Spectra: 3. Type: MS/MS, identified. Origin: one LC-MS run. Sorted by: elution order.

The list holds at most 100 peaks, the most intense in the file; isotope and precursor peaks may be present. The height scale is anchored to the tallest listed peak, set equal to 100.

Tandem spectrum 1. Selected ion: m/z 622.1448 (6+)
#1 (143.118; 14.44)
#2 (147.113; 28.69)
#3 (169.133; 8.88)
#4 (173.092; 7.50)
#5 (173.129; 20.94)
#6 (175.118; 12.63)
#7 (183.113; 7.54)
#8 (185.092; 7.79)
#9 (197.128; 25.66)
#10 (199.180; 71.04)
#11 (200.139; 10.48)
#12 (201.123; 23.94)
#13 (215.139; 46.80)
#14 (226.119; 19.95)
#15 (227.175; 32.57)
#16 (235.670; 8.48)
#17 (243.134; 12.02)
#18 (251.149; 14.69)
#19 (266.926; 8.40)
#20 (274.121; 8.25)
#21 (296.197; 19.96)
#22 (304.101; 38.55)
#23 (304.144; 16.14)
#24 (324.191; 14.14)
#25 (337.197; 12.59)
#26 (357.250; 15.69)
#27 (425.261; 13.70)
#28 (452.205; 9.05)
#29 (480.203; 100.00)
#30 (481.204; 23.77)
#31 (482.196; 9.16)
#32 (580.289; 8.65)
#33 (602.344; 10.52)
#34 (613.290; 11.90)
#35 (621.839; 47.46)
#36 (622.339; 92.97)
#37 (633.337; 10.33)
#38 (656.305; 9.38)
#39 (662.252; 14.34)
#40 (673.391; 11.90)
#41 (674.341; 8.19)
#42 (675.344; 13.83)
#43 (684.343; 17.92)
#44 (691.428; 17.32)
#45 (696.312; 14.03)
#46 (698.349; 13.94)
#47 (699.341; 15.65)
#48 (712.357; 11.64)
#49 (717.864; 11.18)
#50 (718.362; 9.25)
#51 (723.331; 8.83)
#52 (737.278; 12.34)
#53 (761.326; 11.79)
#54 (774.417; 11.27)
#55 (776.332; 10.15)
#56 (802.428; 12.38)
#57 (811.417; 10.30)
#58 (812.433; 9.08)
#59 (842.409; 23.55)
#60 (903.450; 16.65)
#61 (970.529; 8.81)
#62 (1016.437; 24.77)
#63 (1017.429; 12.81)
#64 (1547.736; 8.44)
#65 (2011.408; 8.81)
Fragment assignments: [(147.113, "y1"), (357.250, "y3"), (970.529, "y8"), (717.864, "y12^2+"), (774.417, "y13^2+"), (480.203, "b3"), (737.278, "b5"), (723.331, "b11^2+"), (452.205, "a3"), (481.204, "b3 13C"), (718.362, "y12^2+ 13C")]
Match: RYC[Carbamidomethyl]PC[Carbamidomethyl]QNIKPQHYPSIHITAYENDERVPLK as its M+1 isotope
Certainty: strong

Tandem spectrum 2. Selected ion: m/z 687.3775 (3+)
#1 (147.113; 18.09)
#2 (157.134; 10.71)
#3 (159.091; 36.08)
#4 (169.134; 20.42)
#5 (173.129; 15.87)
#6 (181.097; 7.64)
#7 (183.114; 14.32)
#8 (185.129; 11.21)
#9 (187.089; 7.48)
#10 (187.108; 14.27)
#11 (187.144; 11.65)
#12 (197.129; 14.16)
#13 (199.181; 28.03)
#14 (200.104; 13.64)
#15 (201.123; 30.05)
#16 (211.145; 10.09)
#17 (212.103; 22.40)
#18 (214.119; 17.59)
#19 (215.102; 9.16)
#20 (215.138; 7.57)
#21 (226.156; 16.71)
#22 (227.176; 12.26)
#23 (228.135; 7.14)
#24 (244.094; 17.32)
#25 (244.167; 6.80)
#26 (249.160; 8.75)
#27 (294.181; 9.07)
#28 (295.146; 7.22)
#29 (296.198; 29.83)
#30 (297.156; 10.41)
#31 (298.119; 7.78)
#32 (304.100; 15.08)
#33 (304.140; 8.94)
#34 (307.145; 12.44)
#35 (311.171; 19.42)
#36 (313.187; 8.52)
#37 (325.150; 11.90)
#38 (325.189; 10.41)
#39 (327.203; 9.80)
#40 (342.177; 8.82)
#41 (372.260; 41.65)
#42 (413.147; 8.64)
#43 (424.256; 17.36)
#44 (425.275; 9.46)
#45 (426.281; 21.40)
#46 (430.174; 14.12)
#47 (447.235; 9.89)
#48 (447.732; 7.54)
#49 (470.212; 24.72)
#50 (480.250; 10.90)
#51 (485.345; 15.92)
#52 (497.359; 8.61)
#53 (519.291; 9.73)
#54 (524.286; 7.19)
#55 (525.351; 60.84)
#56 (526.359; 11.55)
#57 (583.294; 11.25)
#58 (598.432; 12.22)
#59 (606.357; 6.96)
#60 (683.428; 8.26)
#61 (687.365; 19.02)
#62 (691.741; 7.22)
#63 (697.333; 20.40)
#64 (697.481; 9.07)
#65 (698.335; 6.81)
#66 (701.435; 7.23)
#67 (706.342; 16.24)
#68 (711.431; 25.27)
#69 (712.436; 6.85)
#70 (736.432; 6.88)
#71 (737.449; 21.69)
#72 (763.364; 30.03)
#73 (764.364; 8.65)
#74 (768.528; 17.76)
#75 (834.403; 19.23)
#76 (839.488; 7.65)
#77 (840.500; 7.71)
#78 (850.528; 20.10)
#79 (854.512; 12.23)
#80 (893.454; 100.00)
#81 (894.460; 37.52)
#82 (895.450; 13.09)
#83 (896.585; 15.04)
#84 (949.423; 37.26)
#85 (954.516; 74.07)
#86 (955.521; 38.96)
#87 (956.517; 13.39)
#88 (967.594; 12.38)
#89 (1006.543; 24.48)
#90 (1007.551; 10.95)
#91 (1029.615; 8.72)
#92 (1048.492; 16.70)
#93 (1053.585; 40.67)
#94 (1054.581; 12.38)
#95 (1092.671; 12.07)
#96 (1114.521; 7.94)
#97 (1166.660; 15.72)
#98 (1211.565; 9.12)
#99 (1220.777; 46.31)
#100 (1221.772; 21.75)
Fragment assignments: [(147.113, "y1"), (307.145, "y2"), (470.212, "y3"), (583.294, "y4"), (697.333, "y5"), (893.454, "y7"), (447.235, "y7^2+"), (1006.543, "y8"), (426.281, "b4"), (525.351, "b5"), (711.431, "b6"), (839.488, "b7"), (954.516, "b8"), (1053.585, "b9"), (1166.660, "b10"), (497.359, "a5"), (311.171, "internal PVN"), (327.203, "internal VNI"), (424.256, "internal LPVN"), (430.174, "internal WQD"), (159.091, "W immonium"), (526.359, "b5 13C"), (698.335, "y5 13C"), (712.436, "b6 13C"), (894.460, "y7 13C"), (955.521, "b8 13C"), (956.517, "b8 13C2"), (1007.551, "y8 13C"), (1054.581, "b9 13C")]
Match: RLGVVWQDVLPVNIYC[Carbamidomethyl]K as its M+1 isotope
Certainty: very strong

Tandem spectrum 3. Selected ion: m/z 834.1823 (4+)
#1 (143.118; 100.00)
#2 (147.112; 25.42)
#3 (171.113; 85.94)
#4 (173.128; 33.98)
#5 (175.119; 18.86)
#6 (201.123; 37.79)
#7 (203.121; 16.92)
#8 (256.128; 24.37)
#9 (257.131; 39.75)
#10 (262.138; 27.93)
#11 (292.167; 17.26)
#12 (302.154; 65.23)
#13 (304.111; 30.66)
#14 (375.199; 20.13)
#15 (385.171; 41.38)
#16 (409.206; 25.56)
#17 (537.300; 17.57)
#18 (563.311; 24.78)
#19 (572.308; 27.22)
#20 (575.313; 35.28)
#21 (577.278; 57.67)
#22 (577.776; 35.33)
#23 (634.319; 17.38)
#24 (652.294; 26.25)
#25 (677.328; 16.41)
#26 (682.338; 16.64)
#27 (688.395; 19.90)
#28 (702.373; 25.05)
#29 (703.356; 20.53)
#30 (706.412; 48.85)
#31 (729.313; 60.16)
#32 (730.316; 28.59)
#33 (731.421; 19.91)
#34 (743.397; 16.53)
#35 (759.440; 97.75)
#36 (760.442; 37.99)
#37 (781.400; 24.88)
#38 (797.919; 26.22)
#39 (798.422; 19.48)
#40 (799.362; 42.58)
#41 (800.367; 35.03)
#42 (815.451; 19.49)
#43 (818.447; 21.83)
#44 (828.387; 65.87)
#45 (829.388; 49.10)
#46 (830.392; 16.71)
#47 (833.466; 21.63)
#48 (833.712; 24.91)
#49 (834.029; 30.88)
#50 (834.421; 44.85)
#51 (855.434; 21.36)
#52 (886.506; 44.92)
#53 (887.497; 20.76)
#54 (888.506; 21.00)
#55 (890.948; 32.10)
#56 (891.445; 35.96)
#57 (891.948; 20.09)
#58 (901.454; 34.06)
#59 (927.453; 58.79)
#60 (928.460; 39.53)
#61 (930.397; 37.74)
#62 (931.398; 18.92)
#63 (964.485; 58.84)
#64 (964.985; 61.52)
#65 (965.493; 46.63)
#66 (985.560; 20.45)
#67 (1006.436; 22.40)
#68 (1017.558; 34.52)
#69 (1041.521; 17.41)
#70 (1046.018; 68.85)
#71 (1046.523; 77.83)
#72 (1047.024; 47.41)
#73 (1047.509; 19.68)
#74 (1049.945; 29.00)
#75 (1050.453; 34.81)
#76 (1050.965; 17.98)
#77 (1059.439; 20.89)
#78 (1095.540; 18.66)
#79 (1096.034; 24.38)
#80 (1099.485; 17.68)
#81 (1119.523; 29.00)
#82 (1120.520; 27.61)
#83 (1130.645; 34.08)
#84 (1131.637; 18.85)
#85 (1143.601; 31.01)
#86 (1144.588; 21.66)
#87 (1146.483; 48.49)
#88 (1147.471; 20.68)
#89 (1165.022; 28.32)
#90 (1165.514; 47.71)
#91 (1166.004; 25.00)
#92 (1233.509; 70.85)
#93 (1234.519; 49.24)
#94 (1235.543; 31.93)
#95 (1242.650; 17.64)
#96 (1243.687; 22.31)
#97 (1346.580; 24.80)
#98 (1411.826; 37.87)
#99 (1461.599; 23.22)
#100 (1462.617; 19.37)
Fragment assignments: [(175.119, "y1"), (731.421, "y6"), (818.447, "y7"), (797.919, "y14^2+"), (855.434, "y15^2+"), (890.948, "y16^2+"), (964.485, "y17^2+"), (1046.018, "y18^2+"), (1095.540, "y19^2+"), (201.123, "b2"), (563.311, "b5"), (759.440, "b7"), (1143.601, "b11"), (572.308, "b11^2+"), (173.128, "a2"), (256.128, "internal PTG"), (385.171, "internal PTGE"), (760.442, "b7 13C"), (798.422, "y14^2+ 13C"), (891.445, "y16^2+ 13C"), (891.948, "y16^2+ 13C2"), (964.985, "y17^2+ 13C"), (965.493, "y17^2+ 13C2"), (1046.523, "y18^2+ 13C"), (1047.024, "y18^2+ 13C2"), (1096.034, "y19^2+ 13C")]
Match: VTYKAPVPTGEVYFADSFDRGTLSGWILSR as its M+1 isotope
Certainty: strong

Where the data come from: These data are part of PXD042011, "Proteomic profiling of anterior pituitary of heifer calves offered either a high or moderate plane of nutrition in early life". The sample derives from Bos taurus. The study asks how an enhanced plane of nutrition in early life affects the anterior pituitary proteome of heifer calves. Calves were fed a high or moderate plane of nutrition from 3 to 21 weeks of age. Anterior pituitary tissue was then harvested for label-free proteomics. Frozen pituitary tissue was bead-homogenised and the protein extracted, then digested with the PreOmics iST kit. Label-free LC-MS/MS used an M-Class UPLC coupled to a Q Exactive HF-X in random order. Proteins were quantified with MaxQuant. Sample conditions: material: anterior pituitary; time: 21 weeks of age. The digestion used trypsin. The technique used to fragment the peptides was HCD.